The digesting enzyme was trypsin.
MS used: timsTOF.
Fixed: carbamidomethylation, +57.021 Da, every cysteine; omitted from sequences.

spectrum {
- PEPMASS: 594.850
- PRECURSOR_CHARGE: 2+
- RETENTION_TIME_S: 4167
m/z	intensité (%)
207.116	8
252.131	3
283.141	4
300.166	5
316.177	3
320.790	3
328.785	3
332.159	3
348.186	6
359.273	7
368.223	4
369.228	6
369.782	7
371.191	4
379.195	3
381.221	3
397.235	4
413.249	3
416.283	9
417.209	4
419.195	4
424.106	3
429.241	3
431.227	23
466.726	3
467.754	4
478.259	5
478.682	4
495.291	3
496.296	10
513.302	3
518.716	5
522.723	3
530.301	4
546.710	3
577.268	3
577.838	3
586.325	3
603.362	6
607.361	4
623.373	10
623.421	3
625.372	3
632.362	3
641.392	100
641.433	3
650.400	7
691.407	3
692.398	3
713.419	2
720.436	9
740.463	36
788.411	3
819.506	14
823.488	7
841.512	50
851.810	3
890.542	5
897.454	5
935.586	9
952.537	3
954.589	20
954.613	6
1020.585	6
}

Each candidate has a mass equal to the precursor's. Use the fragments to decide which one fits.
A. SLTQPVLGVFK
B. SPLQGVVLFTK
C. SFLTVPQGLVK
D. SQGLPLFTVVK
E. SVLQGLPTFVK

Answer: C
In terms of matched b and y ions, the counts are 0 for A, 0 for B, 6 for C, 0 for D and 0 for E.

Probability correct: 0.99
Fragment assignments:
416.283: y4
641.392: y6 +PQ
740.463: y7 +V
841.512: y8 +T
954.589: y9 +L
348.186: b3 +SFL
823.488: y8-H2O
431.227: b4-H2O
530.301: b5-H2O
495.291: internal PQGLV
Probably co-isolated: VAEAVATFLIR/2 at m/z 595.35, with b4 371.191, y6 720.436, y7 819.506, y8 890.542